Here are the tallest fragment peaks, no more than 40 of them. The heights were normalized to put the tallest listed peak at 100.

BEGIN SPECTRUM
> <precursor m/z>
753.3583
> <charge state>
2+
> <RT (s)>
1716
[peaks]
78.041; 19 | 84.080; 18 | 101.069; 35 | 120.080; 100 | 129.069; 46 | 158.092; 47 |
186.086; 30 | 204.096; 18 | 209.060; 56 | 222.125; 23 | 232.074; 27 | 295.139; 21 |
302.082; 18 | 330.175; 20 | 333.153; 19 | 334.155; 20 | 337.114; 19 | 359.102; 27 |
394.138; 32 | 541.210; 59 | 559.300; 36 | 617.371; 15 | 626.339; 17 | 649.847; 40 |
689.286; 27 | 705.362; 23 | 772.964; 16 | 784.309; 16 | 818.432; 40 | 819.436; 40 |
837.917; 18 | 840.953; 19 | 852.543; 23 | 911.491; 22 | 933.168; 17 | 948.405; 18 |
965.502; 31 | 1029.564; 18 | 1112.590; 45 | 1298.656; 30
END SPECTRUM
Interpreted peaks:
imm K-NH3	84.080
imm F	120.080
y2	209.060
b4	330.175
FGQ internal	333.153
y3	337.114
y4	394.138
y5	541.210
b7	705.362
b8	818.432
b8 isotope	819.436
b9	965.502
b10	1112.590
ID: SGGKLDFLFFGQCS
Confidence: very strong
Chemical formula: C69H100N16O20S
Bond coverage: 7 of 13
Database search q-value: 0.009
Source protein: Kazal-like domain-containing protein (LOC106781590, A0A3Q2I1A3)
Species: Equus caballus
Residues the ladder does not order: S1-K4, L5-F7, C13-S14

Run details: Proteolysis: trypsin. Precursor fragmentation: CID.